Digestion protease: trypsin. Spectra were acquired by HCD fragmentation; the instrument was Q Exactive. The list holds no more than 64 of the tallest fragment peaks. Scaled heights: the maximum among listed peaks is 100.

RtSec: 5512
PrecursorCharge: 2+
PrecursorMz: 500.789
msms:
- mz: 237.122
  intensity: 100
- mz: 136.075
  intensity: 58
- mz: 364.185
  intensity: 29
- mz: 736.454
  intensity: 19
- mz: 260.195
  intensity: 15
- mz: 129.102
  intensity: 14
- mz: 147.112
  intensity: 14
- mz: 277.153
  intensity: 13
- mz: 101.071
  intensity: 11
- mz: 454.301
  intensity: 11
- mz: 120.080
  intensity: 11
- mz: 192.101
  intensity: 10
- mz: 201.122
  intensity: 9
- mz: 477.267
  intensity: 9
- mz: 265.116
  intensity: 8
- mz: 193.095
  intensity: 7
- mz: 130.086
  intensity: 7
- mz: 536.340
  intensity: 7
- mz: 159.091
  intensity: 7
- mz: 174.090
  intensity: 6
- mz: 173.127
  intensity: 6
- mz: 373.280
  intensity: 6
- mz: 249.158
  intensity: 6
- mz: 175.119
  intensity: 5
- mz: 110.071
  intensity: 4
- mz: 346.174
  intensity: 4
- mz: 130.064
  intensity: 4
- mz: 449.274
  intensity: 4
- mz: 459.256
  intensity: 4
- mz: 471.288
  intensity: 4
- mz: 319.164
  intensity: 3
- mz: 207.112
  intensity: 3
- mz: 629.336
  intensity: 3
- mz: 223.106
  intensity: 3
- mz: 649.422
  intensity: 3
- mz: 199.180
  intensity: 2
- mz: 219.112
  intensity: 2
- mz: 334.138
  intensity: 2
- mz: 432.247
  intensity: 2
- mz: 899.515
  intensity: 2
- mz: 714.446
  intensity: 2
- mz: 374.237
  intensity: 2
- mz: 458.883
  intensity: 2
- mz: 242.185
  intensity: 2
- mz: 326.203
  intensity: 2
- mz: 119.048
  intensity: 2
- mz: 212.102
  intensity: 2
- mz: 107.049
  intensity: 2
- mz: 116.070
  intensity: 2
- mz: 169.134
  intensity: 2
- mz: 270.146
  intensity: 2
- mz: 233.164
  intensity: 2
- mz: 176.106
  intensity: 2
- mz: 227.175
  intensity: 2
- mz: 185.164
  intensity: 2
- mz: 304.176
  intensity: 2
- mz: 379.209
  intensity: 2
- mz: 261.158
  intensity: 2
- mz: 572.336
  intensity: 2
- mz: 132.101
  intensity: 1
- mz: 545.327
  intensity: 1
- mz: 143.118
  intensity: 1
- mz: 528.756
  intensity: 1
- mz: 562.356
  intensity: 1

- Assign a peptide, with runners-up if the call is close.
  1. TYSLYLLK: almost certain, 99%

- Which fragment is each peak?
  y1	147.112
y2	260.195
y3	373.280
y4	536.340
y5	649.422
y6	736.454
y7	899.515
b2	265.116
y1-H2O	129.102
y1-NH3	130.086
y2-H2O	242.185
b3-H2O	334.138
a2	237.122
int SL-CO	173.127
int LL-CO	199.180
int SL	201.122
int LL	227.175
int LY-CO	249.158
int LY	277.153
int YSL-H2O	346.174
int YSL	364.185
int SLYL	477.267
imm. Y	136.075

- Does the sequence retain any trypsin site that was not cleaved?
  Missed cleavages: none.

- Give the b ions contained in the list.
  b2.

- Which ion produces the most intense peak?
  The peak at m/z 237.122 is the ion a2, which here means the first 2 residues (TY), charge 1+, minus CO.

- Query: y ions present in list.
  y1, y2, y3, y4, y5, y6 and y7.